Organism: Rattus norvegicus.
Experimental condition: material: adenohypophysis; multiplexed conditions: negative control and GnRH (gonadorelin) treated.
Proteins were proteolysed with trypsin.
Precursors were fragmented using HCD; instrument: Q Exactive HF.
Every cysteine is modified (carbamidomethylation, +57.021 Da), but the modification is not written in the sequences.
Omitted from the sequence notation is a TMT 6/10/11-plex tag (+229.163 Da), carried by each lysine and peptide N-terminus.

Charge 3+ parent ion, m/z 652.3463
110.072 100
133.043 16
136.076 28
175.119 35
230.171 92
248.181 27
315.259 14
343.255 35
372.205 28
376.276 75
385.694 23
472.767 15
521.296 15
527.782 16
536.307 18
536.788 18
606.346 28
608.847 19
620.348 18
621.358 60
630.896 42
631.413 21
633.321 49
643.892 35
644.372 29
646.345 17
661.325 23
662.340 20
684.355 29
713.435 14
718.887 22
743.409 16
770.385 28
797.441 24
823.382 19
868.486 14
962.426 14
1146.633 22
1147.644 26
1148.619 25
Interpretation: GTFAHLSELHCD[Dehydrated]K
ID confidence: very likely, 90%
Next best: none found
Formula: C81[13C]8H137N21[15N]2O24S
Calculated monoisotopic mass: 1954.0137 Da
Error: +1.7 ppm
Matched intensity: 43%
Cleavages seen: 6 of 12
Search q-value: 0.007
Peak identities: y1 +K = 376.276 | y3 +CD[Dehydrated] = 633.321 | y4 +H = 770.385 | y4 2+ = 385.694 | b4 = 606.346 | b5 +H = 743.409 | b5 2+ = 372.205 | b8 2+ +LSE = 536.788 | b8-H2O 2+ = 527.782 | precursor-H2O 3+ = 646.345 | imm. H = 110.072 | imm. C(cam) = 133.043 | intact tag = 230.171